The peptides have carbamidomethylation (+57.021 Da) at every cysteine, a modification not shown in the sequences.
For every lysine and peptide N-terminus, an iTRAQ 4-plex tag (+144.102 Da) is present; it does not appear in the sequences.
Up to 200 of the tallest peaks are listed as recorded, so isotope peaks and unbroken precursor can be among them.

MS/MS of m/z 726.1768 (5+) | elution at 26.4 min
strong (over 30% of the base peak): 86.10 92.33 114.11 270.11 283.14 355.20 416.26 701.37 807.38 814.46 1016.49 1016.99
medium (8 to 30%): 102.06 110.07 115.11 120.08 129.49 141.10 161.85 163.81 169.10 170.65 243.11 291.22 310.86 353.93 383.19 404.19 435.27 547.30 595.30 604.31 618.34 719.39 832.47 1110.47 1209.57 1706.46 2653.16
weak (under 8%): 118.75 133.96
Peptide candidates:
* GTLMATLPANVPGDIPAIGFISHVDTSPDCSGK	0.90
Monoisotopic mass: 3625.8364 Da | Cleavages seen: 11 of 32 | Measured neutral mass: 3625.848 Da
Ions assigned:
* 291.22 = y1 +K
* 435.27 = y3 +SG
* 595.30 = y4 +C
* 807.38 = y6 +PD
* 404.19 = y6^2+
* 1209.57 = y10
* 1016.49 = y18^2+
* 416.26 = b3 +GTL
* 547.30 = b4 +M
* 618.34 = b5 +A
* 719.39 = b6 +T
* 832.47 = b7 +L
* 701.37 = b6-18
* 814.46 = b7-18
* 141.10 = internal-PA-28
* 169.10 = internal-PA
* 270.11 = internal-PGD
* 283.14 = internal-PAN
* 383.19 = internal-PGDI
* 86.10 = L/I immonium
* 110.07 = H immonium
* 120.08 = F immonium
* 114.11 = reporter ion
* 115.11 = reporter ion
* 1016.99 = y18^2+ isotope

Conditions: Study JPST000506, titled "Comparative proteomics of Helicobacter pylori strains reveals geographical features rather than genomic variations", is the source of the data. Experimental condition: organism: Helicobacter pylori. Proteins were subjected to digestion with trypsin.